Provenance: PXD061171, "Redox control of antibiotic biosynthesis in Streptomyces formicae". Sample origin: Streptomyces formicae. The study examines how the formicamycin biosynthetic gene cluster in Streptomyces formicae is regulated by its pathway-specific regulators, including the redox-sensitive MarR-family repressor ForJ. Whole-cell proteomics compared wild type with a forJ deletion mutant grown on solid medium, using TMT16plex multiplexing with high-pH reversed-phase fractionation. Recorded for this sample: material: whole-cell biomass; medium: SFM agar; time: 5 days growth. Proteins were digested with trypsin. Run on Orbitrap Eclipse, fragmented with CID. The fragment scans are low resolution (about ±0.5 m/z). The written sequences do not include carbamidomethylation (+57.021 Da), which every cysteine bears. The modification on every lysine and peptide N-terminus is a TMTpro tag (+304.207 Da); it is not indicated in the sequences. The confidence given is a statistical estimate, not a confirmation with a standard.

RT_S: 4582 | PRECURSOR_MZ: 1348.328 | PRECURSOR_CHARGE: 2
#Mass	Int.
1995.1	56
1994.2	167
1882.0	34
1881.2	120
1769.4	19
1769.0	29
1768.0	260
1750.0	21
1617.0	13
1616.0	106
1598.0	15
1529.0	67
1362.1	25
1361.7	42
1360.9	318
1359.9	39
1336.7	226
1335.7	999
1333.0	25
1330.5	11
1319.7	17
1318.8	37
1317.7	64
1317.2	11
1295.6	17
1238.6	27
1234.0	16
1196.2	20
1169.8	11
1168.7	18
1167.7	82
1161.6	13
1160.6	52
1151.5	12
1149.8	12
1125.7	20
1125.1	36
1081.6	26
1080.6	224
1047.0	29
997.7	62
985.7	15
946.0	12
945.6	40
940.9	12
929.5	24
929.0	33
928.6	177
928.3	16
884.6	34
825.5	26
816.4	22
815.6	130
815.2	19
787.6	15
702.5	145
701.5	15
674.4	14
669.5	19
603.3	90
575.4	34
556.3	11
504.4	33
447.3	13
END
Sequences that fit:
1. AAGVVLLKPASPGTGVIAGGPVR 99%
PTMs: only the fixed ones
Calculated monoisotopic mass: 2694.6406 Da
Matched intensity: 88%
Backbone bonds with an ion: 14 of 22
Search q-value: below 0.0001
Organism: Streptomyces formicae
Precursor neutral mass: 2694.641 Da
Order taken from the database: P12-T14, G15-V16, A18-R23
Ion assignments: 447.3: b2, 504.4: b3, 556.3: y6, 575.4: a4, 603.3: b4, 669.5: y7, 702.5: b5, 815.6: b6, 816.4: b6 iso1, 825.5: y9, 884.6: y16++, 928.6: b7, 997.7: y18++, 1047.0: y19++, 1080.6: y12, 1081.6: y12 iso1, 1125.1: y21++, 1160.6: y22++, 1167.7: y13, 1168.7: y13 iso1, 1238.6: y14, 1317.7: y15-H2O, 1333.0: a8, 1335.7: y15, 1336.7: y15 iso1, 1360.9: b8, 1529.0: b10, 1598.0: b11-H2O, 1616.0: b11, 1617.0: b11 iso1, 1750.0: y16-H2O, 1768.0: y16, 1769.0: y16 iso1, 1881.2: y17, 1882.0: y17 iso1, 1994.2: y18, 1995.1: y18 iso1